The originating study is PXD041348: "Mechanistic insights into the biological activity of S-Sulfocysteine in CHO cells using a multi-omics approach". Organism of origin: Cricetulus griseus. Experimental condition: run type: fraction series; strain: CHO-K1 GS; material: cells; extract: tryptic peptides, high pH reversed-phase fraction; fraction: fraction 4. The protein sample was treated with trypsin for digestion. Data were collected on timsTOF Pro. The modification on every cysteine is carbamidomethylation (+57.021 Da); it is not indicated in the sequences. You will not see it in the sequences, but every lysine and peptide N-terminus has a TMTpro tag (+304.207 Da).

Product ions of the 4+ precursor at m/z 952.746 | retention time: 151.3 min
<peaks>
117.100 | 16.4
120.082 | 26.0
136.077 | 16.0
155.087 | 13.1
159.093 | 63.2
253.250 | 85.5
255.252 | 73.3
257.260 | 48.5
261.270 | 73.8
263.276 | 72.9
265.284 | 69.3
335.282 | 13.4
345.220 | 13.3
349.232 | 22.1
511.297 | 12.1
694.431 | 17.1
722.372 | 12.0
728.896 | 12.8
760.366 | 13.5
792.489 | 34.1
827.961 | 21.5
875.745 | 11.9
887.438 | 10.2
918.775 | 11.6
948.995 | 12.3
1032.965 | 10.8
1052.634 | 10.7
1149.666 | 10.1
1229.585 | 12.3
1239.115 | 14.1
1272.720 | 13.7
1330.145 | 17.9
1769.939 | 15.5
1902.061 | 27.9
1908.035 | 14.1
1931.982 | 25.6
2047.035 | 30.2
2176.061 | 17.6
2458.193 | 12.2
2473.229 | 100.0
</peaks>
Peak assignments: 2473.229 (y22), 159.093 (imm. W), 792.489 (b4), 2047.035 (y18), 120.082 (imm. F), 1931.982 (y17), 1330.145 (y23^2), 136.077 (imm. Y), 1149.666 (b7)
Call: QLFVQTQWPSNQDYDSIMAQTGLPRPEVVR
Est. probability: 60%